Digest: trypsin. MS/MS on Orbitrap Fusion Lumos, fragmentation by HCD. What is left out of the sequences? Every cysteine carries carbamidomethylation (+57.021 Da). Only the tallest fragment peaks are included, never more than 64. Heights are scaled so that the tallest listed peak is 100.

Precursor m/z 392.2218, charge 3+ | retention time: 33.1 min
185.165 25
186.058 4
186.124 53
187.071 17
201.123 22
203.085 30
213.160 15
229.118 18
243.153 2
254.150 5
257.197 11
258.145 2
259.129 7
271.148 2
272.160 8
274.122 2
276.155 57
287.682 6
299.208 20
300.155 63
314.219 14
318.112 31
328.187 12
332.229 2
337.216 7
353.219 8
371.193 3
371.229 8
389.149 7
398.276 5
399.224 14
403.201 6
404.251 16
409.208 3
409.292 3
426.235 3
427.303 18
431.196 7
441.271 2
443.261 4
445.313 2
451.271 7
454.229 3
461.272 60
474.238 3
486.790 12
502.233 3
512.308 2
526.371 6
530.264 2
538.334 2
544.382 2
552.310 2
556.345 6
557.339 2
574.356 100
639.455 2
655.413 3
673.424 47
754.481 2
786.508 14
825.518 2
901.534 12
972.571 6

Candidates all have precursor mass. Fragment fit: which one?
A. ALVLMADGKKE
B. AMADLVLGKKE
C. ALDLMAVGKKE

Option B. The b and y ion matches total 4 for A, 17 for B and 5 for C.

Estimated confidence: confident, 99%
Peak identities:
y2+ 276.155
y3+ 404.251
y4+ 461.272
y5+ 574.356
y5++ 287.682
y6+ 673.424
y6++ 337.216
y7+ 786.508
y8+ 901.534
y8++ 451.271
y9+ 972.571
y9++ 486.790
y10++ 552.310
b2+ 203.085
b3+ 274.122
b4+ 389.149
b5+ 502.233
y2-H2O+ 258.145
y2-NH3+ 259.129
y4-H2O+ 443.261
y5-H2O+ 556.345
y6-H2O+ 655.413
a5+ 474.238
int(LV-CO) 185.165
int(GK) 186.124
int(AD) 187.071
int(DL-CO) 201.123
int(LV) 213.160
int(DL) 229.118
int(KK) 257.197
int(LGK) 299.208
int(ADL) 300.155
int(GKK) 314.219
int(MAD) 318.112
int(DLV) 328.187
int(VLGK) 398.276
int(ADLV) 399.224
int(LGKK) 427.303
int(MADL) 431.196
int(DLVL) 441.271